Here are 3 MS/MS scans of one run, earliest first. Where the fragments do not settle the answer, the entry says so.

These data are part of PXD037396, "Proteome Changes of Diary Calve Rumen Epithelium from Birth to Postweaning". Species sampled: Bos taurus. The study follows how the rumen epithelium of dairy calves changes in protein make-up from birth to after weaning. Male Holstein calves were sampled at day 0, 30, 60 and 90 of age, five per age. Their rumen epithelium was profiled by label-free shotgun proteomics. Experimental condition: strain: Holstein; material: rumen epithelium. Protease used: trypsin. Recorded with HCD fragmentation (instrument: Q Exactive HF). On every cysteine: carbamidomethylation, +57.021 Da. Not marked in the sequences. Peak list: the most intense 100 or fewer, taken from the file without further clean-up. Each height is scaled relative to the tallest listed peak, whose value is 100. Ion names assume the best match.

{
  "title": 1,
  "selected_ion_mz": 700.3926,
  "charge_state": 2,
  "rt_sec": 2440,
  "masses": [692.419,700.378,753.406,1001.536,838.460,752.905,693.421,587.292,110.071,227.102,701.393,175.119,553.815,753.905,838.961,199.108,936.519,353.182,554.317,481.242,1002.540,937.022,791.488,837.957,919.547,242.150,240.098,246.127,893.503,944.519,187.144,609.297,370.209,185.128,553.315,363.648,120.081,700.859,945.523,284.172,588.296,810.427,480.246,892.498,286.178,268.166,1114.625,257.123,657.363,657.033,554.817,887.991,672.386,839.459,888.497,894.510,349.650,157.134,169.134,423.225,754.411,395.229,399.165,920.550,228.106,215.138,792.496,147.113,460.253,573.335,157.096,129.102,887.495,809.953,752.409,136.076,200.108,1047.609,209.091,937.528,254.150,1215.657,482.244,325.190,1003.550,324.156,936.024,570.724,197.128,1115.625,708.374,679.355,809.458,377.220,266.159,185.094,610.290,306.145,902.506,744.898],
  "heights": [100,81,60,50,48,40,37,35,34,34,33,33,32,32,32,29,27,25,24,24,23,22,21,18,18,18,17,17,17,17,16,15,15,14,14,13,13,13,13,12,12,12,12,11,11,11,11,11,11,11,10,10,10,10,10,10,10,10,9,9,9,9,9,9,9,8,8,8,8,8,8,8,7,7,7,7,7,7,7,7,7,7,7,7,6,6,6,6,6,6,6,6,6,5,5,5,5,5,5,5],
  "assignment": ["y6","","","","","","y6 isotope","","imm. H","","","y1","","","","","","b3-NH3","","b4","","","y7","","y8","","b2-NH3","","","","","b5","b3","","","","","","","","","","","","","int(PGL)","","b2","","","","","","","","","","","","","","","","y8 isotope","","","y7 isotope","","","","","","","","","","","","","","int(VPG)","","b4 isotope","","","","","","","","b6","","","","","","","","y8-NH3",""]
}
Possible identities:
1. QQLQ[-17.0265]QVPGLLHR, probability 70%
2. something unlisted, probability 30%
Observed mass: 1398.771 Da

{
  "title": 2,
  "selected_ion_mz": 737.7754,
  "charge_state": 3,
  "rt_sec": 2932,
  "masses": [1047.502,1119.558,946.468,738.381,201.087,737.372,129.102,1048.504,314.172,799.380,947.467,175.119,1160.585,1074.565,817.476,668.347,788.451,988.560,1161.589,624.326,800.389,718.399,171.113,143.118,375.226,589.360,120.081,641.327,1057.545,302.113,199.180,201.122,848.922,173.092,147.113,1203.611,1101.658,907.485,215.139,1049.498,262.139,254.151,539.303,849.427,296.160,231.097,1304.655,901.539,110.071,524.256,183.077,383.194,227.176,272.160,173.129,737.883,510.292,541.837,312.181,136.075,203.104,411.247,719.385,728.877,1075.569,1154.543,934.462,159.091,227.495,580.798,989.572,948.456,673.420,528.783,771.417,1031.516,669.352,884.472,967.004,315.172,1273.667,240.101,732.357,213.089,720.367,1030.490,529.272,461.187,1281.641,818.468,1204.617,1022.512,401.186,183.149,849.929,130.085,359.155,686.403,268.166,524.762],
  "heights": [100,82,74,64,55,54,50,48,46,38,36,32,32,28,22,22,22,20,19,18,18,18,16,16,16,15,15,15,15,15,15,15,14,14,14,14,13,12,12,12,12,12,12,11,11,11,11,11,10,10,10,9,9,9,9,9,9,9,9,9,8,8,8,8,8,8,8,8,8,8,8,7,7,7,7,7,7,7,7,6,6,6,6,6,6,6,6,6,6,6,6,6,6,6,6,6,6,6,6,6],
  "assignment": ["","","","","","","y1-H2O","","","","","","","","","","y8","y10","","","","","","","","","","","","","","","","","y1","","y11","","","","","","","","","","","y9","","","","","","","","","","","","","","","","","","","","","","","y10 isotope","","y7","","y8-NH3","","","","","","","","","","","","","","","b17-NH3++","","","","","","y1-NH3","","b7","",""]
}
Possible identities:
1. KVAGMAKPTLIISLN[+0.9840]GGVVTIK, probability 90%
Mods: deamidation on N15 | Elemental formula: C100H179N25O28S | Explained intensity: 10% | Backbone bonds with an ion: 7 of 21 | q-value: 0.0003 | Observed mass: 2210.304 Da

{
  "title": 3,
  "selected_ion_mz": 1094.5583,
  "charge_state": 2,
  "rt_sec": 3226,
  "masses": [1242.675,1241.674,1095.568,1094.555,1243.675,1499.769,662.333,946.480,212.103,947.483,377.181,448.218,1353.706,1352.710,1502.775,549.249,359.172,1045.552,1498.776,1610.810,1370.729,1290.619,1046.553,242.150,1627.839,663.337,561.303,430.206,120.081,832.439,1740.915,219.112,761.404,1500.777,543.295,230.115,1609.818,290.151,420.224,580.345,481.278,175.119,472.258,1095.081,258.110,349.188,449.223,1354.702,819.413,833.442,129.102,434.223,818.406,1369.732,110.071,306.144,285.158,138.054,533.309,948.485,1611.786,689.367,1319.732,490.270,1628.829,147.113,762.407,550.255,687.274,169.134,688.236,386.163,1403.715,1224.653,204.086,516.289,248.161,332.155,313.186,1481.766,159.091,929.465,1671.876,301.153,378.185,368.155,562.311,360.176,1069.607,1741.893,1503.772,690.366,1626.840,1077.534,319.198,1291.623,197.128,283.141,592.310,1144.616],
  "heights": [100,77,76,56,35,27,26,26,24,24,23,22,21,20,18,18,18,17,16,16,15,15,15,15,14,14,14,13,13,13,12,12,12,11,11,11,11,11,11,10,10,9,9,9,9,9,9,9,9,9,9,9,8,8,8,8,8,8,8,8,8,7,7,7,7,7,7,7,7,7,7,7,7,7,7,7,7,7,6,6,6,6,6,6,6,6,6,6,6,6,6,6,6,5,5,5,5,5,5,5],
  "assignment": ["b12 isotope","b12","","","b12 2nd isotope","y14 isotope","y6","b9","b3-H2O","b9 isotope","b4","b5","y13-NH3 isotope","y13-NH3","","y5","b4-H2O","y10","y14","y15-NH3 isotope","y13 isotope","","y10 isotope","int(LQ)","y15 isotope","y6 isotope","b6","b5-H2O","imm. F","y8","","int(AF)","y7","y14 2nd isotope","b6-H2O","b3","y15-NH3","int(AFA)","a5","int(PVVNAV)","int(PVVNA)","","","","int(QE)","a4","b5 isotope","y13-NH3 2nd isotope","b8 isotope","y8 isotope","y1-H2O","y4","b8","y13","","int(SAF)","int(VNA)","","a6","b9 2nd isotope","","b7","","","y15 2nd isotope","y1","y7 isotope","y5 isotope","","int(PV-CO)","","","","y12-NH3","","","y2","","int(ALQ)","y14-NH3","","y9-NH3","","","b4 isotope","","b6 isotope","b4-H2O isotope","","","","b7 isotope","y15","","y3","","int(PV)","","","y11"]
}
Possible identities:
1. ASAFALQEQPVVNAVIDDATK picked at isotope +1, probability 45%
2. ASAFALQEQ[+0.9840]PVVNAVIDDATK, probability 40%
3. something unlisted, probability 15%
Observed mass: 2187.102 Da (M+1 peak)